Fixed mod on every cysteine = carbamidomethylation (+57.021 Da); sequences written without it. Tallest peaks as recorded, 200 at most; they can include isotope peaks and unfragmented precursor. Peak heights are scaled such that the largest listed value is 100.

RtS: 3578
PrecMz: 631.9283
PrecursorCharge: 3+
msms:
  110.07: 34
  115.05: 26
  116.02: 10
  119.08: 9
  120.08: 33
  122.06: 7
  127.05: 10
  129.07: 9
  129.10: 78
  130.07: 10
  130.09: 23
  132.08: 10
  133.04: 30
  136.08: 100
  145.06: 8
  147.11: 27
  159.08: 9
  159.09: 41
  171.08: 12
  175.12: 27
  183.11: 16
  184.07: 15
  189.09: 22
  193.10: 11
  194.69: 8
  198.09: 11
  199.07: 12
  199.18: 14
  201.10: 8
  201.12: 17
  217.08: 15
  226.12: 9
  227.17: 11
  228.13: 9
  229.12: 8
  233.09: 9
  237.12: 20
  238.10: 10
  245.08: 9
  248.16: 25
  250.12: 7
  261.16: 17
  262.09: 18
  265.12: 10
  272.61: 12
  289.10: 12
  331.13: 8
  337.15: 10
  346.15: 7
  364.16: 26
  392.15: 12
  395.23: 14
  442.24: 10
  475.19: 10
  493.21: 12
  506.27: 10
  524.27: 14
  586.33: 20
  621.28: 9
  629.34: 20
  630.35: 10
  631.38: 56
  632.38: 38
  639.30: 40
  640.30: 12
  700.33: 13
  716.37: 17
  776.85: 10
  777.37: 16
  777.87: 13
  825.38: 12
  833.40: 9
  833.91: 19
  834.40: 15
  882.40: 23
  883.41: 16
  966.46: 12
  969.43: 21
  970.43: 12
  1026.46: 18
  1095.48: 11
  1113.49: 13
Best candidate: GGGGYTCQSGSGWDEFTK
Confidence: 0.99
PTMs: only the fixed ones
Precursor error: -0.2 ppm
Bonds covered: 14 of 17
Protein match: Desmoplakin (DSP, P15924)
Protein's organism: Homo sapiens
Fragment matches: 115.05: b2, 120.08: imm F, 129.10: y1-H2O, 130.09: y1-NH3, 133.04: imm C(cam), 136.08: imm Y, 147.11: y1, 159.09: imm W, 248.16: y2, 364.16: a5, 392.15: b5, 395.23: y3, 475.19: b6-H2O, 493.21: b6, 506.27: y4-H2O, 524.27: y4, 621.28: y11 2+, 639.30: y5, 640.30: y5 iso1, 825.38: y6, 882.40: y7, 883.41: y7 iso1, 969.43: y8, 970.43: y8 iso1, 1026.46: y9, 1095.48: y10-H2O, 1113.49: y10

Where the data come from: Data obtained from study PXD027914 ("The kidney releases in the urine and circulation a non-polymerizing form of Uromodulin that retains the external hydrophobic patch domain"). The sample was sourced from Homo sapiens. The sample: material: urine; method: Orbitrap Exploris 480, FAIMS 3 compensation voltages, 180 min gradient. Peptides were generated by digestion with trypsin. Fragmentation method: HCD.